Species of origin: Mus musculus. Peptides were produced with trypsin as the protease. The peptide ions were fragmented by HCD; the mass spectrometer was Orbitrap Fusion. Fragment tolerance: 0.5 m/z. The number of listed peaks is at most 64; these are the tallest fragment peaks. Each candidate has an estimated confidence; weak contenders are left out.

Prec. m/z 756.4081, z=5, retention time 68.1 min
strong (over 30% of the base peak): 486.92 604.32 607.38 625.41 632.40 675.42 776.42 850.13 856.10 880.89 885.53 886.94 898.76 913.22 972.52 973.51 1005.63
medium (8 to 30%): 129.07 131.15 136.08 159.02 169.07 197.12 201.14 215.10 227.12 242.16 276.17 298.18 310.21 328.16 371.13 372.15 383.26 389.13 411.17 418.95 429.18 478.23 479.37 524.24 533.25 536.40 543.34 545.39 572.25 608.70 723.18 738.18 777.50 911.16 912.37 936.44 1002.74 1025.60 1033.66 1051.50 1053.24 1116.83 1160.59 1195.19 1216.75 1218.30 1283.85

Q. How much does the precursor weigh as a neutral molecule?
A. Computed: 3777.004 Da. Method: (m/z − 1.00728) × 5.

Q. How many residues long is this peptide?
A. Its length is 33 residues.

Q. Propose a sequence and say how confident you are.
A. LQEQEHAVLDSVELHLRVPLEKEIPVTAAQETR
Probability: 99%

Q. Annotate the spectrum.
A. b2 (242.16), y2 (276.17), b3 (371.13), b6++ (383.26), b7++ (418.95), y9++ (486.92), y4 (533.25), y10++ (543.34), y5 (604.32), y6 (675.42), y7 (776.42), y7 iso1 (777.50), b23+++ (898.76), y24+++ (911.16), b24+++ (936.44), y9 (972.52), y9 iso1 (973.51), y27+++ (1005.63), y18++ (1025.60)

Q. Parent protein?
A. Sentrin-specific protease 1 (Senp1, P59110), residues 371 to 403.

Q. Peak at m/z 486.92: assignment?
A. m/z 486.92 is due to y9++, that is, the last 9 residues (PVTAAQETR), charge 2+.